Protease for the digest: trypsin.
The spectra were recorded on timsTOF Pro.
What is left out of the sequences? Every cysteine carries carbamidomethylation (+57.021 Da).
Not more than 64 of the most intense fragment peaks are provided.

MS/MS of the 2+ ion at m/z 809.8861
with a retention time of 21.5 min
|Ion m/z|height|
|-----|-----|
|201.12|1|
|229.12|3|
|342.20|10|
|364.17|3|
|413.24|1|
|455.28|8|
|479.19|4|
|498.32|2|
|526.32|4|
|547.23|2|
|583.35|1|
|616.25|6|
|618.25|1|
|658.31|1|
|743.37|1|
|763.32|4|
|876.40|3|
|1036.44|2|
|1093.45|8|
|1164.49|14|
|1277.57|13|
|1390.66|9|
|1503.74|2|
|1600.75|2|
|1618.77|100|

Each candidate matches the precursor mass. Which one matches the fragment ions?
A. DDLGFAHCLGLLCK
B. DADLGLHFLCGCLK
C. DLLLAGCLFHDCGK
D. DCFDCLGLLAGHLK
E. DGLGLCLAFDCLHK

Answer: C (DLLLAGCLFHDCGK). Matching b and y ions: 1 for A, 1 for B, 17 for C, 1 for D and 1 for E.

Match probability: 99%
Fragment matches:
- 201.12: a2
- 229.12: b2
- 342.20: b3
- 364.17: y3
- 455.28: b4
- 479.19: y4
- 498.32: a5
- 526.32: b5
- 547.23: y9(2+)
- 583.35: b6
- 616.25: y5
- 743.37: b7
- 763.32: y6
- 876.40: y7
- 1093.45: y9
- 1164.49: y10
- 1277.57: y11
- 1390.66: y12
- 1503.74: y13
- 1618.77: prec